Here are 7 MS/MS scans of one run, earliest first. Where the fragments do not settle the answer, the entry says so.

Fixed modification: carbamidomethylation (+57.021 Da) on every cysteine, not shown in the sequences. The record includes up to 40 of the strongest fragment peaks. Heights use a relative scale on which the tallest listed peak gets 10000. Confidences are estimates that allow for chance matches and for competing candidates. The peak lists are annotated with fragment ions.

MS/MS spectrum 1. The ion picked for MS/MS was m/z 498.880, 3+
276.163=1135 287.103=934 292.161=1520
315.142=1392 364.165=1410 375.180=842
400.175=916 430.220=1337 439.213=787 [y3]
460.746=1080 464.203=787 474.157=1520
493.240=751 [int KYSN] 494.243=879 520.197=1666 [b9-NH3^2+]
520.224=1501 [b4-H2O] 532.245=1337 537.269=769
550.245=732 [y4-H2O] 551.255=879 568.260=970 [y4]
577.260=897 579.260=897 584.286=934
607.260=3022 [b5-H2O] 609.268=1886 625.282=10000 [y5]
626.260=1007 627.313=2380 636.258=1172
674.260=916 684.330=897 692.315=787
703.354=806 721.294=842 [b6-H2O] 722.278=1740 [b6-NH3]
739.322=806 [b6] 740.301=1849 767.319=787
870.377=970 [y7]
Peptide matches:
#1 MDKYSNMGEYKE	probable
Mods: none; Formula: C63H95N15O23S2; Explained intensity: 43%; Protein match: Acetyl-coenzyme A carboxylase carboxyl transferase subunit alpha (accA, A5FNY7)

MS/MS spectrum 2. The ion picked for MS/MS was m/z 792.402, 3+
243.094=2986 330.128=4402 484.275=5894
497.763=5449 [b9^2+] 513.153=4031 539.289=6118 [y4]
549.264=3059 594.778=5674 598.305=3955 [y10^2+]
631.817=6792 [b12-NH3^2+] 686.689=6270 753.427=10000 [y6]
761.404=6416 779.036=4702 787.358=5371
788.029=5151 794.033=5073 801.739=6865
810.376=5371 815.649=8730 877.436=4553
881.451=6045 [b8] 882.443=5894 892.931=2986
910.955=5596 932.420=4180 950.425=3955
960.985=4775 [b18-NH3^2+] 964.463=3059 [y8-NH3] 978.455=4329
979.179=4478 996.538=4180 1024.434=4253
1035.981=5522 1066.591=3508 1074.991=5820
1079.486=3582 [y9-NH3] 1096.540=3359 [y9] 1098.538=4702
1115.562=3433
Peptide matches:
#1 TNSIHTINLADVDNNTITQYK	probable
Mods: none; Formula: C101H163N29O37; Explained intensity: 26%

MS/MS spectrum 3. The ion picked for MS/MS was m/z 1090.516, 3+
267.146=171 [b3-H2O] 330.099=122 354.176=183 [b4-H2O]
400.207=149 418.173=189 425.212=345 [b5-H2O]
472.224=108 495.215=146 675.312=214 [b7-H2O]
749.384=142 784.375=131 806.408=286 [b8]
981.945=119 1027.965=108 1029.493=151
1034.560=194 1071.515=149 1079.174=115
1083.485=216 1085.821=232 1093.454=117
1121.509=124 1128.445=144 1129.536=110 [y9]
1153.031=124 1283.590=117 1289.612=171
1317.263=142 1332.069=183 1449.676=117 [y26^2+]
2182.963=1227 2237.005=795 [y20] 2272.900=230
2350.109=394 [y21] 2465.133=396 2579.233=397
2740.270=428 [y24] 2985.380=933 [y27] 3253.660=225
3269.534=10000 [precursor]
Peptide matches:
#1 NAVSASYLNISTSNPGQAPMHYGYVEYAHK	possible

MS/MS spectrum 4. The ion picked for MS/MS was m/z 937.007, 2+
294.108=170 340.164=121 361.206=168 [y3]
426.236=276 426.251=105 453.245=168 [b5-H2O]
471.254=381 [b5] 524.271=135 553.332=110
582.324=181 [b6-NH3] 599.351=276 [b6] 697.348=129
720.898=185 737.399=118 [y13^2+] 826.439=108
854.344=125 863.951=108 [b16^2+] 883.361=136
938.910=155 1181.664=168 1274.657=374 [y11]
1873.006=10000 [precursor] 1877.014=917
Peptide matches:
#1 ATINAKPQLEIFADDVK	probable
Mods: none; Formula: C84H137N21O27; Explained intensity: 81%

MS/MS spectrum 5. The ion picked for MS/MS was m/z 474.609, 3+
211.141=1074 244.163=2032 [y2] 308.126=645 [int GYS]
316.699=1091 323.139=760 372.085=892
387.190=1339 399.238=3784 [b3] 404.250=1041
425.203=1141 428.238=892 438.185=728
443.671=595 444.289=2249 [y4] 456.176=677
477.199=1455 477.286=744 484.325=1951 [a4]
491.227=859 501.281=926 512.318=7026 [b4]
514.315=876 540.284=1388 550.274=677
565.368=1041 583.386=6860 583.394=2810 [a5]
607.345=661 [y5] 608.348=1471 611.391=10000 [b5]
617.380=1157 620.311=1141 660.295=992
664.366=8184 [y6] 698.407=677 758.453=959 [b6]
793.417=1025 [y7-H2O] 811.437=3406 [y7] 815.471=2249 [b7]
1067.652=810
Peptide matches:
#1 LRELVFGYSLPK	confident
Mods: none; Formula: C68H108N16O17; Explained intensity: 60%; Protein match: SusC-like TonB-dependent receptor (Fjoh_2043, A5FI95)

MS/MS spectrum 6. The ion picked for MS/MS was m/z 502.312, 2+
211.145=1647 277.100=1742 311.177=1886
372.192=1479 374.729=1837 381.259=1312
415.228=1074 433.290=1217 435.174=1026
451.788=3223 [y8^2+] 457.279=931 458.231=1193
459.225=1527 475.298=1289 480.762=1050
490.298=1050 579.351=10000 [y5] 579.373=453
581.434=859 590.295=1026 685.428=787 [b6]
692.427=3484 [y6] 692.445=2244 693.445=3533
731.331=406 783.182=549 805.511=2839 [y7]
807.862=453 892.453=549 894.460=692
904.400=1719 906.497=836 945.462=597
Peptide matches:
#1 TPIIFLTAK	confident
Mods: none; Formula: C49H82N10O12; Explained intensity: 37%

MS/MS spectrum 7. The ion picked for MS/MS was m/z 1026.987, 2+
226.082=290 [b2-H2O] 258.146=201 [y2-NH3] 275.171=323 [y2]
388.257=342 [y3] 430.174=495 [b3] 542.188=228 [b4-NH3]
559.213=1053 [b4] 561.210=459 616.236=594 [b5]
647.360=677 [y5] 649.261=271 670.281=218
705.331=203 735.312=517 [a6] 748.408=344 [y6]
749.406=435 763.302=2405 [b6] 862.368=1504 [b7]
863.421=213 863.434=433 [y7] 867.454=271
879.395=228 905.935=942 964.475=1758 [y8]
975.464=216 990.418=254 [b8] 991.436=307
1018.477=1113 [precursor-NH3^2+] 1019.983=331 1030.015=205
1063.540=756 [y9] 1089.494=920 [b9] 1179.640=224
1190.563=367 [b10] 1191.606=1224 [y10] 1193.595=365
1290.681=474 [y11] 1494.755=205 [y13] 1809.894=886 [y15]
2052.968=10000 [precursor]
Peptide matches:
#1 NEWEGFVQVTDTQMLQK	confident
Mods: none; Formula: C90H137N23O30S; Explained intensity: 85%; Protein match: oxoglutarate dehydrogenase (succinyl-transferring) (SAMN05444388_101694, A0A1M6QCM0)

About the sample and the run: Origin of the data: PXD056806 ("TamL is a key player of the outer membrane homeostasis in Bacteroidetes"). Sample origin: Flavobacterium johnsoniae. The study asks what the TamA-like lipoprotein TamL does in the Bacteroidota Flavobacterium johnsoniae, using an IPTG-controlled TamL depletion strain. Cells were grown with IPTG (TamL expressed) or without it (TamL depleted), and outer membrane fractions and outer membrane vesicles were compared by label-free proteomics, with lipidomics and pull-downs as further analyses. The sample: medium: CYE medium. Proteolysis: trypsin. Instrument = timsTOF Pro.